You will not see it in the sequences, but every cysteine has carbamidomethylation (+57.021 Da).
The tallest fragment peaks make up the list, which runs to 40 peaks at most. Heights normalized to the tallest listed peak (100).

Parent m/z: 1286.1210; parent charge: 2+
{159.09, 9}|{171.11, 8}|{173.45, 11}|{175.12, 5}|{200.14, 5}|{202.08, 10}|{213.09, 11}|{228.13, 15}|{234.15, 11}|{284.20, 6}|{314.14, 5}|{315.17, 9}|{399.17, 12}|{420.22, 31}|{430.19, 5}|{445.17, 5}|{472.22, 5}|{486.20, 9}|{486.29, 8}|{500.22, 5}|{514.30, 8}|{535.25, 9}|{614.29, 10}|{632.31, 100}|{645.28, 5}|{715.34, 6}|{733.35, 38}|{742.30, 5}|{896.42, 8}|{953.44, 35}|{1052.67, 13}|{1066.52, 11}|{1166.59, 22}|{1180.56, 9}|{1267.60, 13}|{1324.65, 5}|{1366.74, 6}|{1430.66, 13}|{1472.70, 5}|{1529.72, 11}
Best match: GIINSDGASNIVYSNIGYTPDWSK 99%
Mods: none
Calculated monoisotopic mass: 2570.2289 Da
Mass error: -0.6 ppm
Backbone bonds with an ion: 14 of 23
Source protein: Autotransporter domain-containing protein (HMPREF0397_1414, D5RDX9)
Order not fixed by the main ion series: G1-I2, N4-I11, S23-K24
Peaks accounted for:
234.15: y2
420.22: y3
535.25: y4
632.31: y5
733.35: y6
896.42: y7
953.44: y8
1066.52: y9
1180.56: y10
1267.60: y11
1430.66: y12
1529.72: y13
171.11: b2
284.20: b3
614.29: y5-18
715.34: y6-18
200.14: IN-28 internal
202.08: NS internal
213.09: PD internal
228.13: IN internal
314.14: TPD internal
315.17: INS internal
399.17: PDW internal
430.19: INSD internal
486.20: PDWS internal
500.22: TPDW internal
159.09: immonium W

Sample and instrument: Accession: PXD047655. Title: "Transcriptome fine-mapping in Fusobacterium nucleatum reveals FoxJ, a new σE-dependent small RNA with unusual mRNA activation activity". The sample is from Fusobacterium nucleatum subsp. nucleatum ATCC 23726. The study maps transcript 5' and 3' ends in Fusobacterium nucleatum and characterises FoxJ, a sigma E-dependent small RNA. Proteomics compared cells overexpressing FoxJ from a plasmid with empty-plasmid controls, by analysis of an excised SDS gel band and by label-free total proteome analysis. Conditions of this sample: strain: ATCC 23726; material: cells; genome: NZ_CP028109.1. The peptides result from digestion with trypsin. The spectra come from Orbitrap Fusion, and fragmentation was by HCD.